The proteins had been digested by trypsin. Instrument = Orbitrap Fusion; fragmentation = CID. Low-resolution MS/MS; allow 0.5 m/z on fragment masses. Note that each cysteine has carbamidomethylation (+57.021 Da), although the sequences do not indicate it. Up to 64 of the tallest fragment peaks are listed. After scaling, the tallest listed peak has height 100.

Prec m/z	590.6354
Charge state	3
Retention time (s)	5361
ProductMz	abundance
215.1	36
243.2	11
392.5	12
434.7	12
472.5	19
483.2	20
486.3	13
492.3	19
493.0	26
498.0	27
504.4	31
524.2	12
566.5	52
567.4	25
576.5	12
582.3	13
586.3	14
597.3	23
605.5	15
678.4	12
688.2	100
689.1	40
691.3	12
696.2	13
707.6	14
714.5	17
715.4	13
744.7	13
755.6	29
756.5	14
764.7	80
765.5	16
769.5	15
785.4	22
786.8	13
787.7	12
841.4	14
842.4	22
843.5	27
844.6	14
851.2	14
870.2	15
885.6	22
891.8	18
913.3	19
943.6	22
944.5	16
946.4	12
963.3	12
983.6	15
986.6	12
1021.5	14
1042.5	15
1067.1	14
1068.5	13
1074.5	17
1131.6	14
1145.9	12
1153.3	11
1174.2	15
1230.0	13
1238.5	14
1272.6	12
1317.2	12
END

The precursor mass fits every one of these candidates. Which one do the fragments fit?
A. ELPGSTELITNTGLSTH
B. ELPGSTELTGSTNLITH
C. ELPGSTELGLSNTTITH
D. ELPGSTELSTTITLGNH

The answer is B, ELPGSTELTGSTNLITH.

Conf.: 0.99
Explained peaks: 215.1 = a2+ | 243.2 = b2+ | 472.5 = y9++ | 483.2 = y4+ | 597.3 = y5+ | 696.2 = b7-H2O+ | 714.5 = b7+ | 764.7 = y15++ | 785.4 = y7+ | 842.4 = y8+ | 943.6 = y9+ | 944.5 = y9+ M+1